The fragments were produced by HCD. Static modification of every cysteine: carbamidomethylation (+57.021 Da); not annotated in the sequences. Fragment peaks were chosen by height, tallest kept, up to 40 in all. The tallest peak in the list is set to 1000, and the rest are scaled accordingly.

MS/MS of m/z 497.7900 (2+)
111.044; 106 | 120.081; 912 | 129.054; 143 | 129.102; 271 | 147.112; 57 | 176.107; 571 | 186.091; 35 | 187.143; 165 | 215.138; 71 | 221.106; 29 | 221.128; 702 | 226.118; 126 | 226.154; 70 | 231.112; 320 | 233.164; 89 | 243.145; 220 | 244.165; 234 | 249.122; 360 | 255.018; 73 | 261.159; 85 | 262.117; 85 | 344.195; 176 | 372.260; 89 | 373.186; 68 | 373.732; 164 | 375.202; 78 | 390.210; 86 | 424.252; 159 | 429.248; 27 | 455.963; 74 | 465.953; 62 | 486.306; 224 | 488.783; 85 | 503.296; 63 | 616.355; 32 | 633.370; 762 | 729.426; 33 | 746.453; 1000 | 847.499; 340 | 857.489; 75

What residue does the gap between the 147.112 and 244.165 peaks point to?
gap=97.053; residue=proline (P); residue mass=97.053

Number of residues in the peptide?
The peptide has 8 residues.

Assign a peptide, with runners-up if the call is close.
FTLFNKPK
ID confidence: high, 99%

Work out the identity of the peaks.
147.112 -> y1, 244.165 -> y2, 372.260 -> y3, 486.306 -> y4, 633.370 -> y5, 746.453 -> y6, 373.732 -> y6 2+, 847.499 -> y7, 424.252 -> y7 2+, 249.122 -> b2, 129.102 -> y1-H2O, 226.154 -> y2-H2O, 729.426 -> y6-NH3, 231.112 -> b2-H2O, 344.195 -> b3-H2O, 221.128 -> a2, 488.783 -> precursor-H2O 2+, 187.143 -> internal TL-CO, 215.138 -> internal TL, 233.164 -> internal LF-CO, 243.145 -> internal NK, 261.159 -> internal LF, 262.117 -> internal FN, 375.202 -> internal LFN, 390.210 -> internal FNK, 503.296 -> internal LFNK, 120.081 -> immonium F